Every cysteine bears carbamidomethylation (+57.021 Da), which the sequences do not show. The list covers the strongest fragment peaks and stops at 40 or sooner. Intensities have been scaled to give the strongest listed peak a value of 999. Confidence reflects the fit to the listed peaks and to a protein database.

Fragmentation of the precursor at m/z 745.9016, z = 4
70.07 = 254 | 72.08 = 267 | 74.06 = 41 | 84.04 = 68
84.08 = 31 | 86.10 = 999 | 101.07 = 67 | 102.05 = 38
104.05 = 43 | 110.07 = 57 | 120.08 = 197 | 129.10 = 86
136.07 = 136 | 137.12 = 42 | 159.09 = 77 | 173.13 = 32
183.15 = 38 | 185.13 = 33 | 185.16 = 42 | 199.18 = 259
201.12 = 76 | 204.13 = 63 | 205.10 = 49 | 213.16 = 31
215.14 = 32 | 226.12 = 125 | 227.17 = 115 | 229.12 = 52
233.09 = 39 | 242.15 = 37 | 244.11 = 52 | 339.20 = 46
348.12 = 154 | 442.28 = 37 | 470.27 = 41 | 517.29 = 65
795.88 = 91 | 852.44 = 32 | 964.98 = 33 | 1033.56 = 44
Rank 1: LLGWIQNKVPQLPITNFNRDWQDGK
How sure: highly likely
Calculated mass: 2979.5719 Da
Organism: Homo sapiens
Measured neutral mass: 2979.577 Da
Annotation:
- 70.07: P immonium
- 72.08: V immonium
- 74.06: y1++
- 84.04: Q-NH3 immonium
- 84.08: K-NH3 immonium
- 86.10: L/I immonium
- 101.07: Q immonium
- 120.08: F immonium
- 129.10: y1-H2O
- 159.09: W immonium
- 199.18: a2
- 204.13: y2
- 215.14: internal-IT
- 226.12: internal-PQ
- 227.17: b2
- 242.15: internal-IQ
- 244.11: internal-GW
- 339.20: internal-PQL
- 442.28: a4
- 470.27: b4
- 795.88: y13++
- 964.98: y16++

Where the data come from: The biological source of the sample is Homo sapiens. Experimental condition: strain: U2OS; material: cells; method: SILAC labelling, Q Exactive. The digesting enzyme was trypsin. Fragmented using HCD.